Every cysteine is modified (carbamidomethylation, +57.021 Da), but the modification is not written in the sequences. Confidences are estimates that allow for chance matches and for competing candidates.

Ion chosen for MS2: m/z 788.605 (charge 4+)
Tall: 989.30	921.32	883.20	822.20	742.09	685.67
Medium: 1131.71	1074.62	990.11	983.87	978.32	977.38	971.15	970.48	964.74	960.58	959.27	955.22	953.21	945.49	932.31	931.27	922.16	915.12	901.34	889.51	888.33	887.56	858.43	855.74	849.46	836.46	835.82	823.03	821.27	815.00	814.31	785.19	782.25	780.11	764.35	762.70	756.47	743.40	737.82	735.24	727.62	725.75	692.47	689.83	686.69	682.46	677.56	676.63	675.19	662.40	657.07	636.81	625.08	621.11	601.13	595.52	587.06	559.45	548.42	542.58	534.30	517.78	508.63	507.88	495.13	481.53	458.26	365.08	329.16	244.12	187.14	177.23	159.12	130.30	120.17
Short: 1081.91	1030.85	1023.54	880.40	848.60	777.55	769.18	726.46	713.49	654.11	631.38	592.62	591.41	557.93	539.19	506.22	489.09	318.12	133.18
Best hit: DAGFDWREPGCSMCLGMNPDKLRPGER
Posterior probability: 99%
Modified residues: only the fixed ones
Calculated monoisotopic mass: 3150.3892 Da
Protein's organism: Methylorubrum extorquens
Annotation: 458.26: y4 | 727.62: y6 | 855.74: y7 | 657.07: y11++ | 685.67: y12++ | 742.09: y13++ | 495.13: y13+++ | 822.20: y14++ | 548.42: y14+++ | 887.56: y15++ | 621.11: y16+++ | 921.32: y23+++ | 989.30: y25+++ | 187.14: b2 | 244.12: b3 | 506.22: b5 | 692.47: b6 | 848.60: b7 | 1074.62: b9 | 1131.71: b10 | 689.83: b12++ | 883.20: y22+++ or b15-H2O++ | 931.27: y16++ or b24+++ | 970.48: y8 or y24+++ | 120.17: immonium F | 159.12: immonium W

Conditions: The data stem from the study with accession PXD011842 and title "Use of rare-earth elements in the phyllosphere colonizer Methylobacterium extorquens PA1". Species: Methylorubrum extorquens PA1. Recorded for this sample: strain: PA1; material: bacterial cells. The protease here was trypsin. Precursors were fragmented using HCD; instrument: Orbitrap Fusion. Fragments were measured at unit resolution, so match them within 0.5 m/z.